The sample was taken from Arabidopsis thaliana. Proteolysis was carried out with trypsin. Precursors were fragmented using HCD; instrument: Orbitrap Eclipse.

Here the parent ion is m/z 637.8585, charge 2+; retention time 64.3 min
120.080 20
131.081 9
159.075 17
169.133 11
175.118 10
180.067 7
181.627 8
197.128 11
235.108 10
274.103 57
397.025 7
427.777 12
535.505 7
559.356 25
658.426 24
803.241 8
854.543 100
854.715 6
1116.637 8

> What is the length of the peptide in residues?
12 residues.

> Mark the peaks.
{"y1 +R": 175.118, "y5": 559.356, "y6 +V": 658.426, "y8 +PV": 854.543, "y8 2+": 427.777, "y10 +DF": 1116.637, "b2 +SA": 159.075, "b3 +D": 274.103, "a2": 131.081, "PV-CO internal": 169.133, "PV internal": 197.128, "imm(F)": 120.080}

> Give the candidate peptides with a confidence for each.
#1 SADFPVVGIITR, 0.99

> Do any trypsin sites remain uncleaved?
No.